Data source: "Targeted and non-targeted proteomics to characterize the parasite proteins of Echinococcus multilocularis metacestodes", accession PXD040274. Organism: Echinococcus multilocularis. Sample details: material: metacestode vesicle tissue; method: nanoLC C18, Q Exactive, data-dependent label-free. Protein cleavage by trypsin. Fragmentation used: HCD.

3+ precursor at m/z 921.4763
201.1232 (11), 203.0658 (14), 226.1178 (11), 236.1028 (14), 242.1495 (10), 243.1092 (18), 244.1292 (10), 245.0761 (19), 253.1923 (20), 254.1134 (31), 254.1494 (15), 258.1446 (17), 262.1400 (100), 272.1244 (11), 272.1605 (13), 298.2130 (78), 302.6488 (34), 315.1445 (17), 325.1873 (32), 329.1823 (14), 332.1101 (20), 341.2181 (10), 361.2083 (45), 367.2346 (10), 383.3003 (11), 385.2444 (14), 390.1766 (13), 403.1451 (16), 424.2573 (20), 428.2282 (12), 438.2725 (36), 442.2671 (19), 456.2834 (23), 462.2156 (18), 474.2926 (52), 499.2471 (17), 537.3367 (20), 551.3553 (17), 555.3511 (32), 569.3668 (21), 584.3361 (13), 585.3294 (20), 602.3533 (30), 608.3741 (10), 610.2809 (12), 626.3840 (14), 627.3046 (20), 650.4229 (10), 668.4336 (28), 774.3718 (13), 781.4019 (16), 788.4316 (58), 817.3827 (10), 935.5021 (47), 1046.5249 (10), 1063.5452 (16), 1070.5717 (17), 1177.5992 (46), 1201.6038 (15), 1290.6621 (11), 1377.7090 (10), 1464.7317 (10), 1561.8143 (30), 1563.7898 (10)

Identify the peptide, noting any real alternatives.
LALLSAVASDEMPSSLNQFWQLVDK, very strong

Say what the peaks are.
mz,ion
201.12,internal-LS
203.07,internal-SD
242.15,internal-QL
243.11,internal-NQ
244.13,y2-H2O
245.08,internal-DE
254.11,internal-PSS-H2O
254.15,internal-LSA-H2O
258.14,internal-SAV
262.14,y2
272.12,internal-PSS
272.16,internal-LSA
298.21,b3
315.14,internal-WQ
329.18,internal-SAVA
332.11,internal-SDE
341.22,internal-QLV
361.21,y3
385.24,internal-ALLS
390.18,internal-NQF
403.15,internal-ASDE
428.23,internal-WQL
456.28,y4-H2O
462.22,internal-QFW
474.29,y4
499.25,internal-PSSLN
551.36,b6-H2O
569.37,b6
584.34,y5-H2O
585.33,y5-NH3
602.35,y5
650.42,b7-H2O
668.43,b7
781.40,y13++
788.43,y6
935.50,y7
1046.52,y8-NH3
1063.55,y8
1070.57,b11
1177.60,y9
1201.60,b12
1377.71,y11
1464.73,y12
1561.81,y13

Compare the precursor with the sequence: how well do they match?
The calculated m/z comes out at 921.4738, for an error of +2.7 ppm.

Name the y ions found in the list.
y2, y3, y4, y5, y6, y7, y8, y9, y11, y12 and y13.